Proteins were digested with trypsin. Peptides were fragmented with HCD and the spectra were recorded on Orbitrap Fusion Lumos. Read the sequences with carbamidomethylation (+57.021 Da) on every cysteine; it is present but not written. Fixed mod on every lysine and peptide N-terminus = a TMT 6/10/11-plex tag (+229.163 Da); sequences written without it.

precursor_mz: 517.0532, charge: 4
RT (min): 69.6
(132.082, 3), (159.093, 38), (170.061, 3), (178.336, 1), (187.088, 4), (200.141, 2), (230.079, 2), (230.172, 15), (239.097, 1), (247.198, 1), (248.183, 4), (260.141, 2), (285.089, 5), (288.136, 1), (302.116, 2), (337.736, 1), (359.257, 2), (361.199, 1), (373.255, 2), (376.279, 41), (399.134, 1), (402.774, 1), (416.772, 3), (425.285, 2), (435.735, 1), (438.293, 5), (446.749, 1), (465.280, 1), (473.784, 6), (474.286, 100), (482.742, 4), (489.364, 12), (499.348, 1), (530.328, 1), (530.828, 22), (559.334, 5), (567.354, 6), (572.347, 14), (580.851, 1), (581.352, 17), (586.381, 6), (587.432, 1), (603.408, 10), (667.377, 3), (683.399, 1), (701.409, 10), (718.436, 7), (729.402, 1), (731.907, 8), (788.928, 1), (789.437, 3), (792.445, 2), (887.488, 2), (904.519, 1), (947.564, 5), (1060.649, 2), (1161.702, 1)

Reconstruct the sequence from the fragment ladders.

Precursor: m/z 517.0532; charge: 4+; neutral mass: 2064.184 Da.

y series | from C-terminus | start H2O + H+ (19.018):
y1 376.279: +357.261 = K(+229.16)
y2 489.364: +113.085 = L/I
y3 603.408: +114.044 = N
y4 718.436: +115.028 = D
y5 904.519: +186.083 = W
Step from the final y ion to the whole peptide (MH+): 1160.67 = an unresolved gap

Start at 1.007 (a proton) and follow the b series from the N-terminus:
b1 587.432: +586.425 = K(+229.16) with the terminal +229.16
b(n) 947.564: +360.132 = an unresolved gap
b(n) 1060.649: +113.085 = L/I
b(n) 1161.702: +101.053 = T

Sequence with mass gaps: K{360.132}LTWDNLK. L stands for leucine or isoleucine, which have the same mass.

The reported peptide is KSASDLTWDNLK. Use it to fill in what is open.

SASD weighs 360.128, for the gap of 360.132.
Whole peptide: calculated 2064.182 Da, measured 2064.184.

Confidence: 0.99
Fragment matches: 159.093 Imm-W, 230.079 int(DN), 230.172 cleaved tag, 260.141 int(TW-CO), 288.136 int(TW), 302.116 int(WD), 337.736 b2++, 373.255 b3++, 376.279 y1, 416.772 b4++, 465.280 b5-H2O++, 474.286 b5++, 489.364 y2, 530.828 b6++, 572.347 b7-H2O++, 581.352 b7++, 586.381 y3-NH3, 587.432 b1, 603.408 y3, 701.409 y4-NH3, 718.436 y4, 731.907 b9++, 788.928 b10++, 887.488 y5-NH3, 904.519 y5, 947.564 b5, 1060.649 b6, 1161.702 b7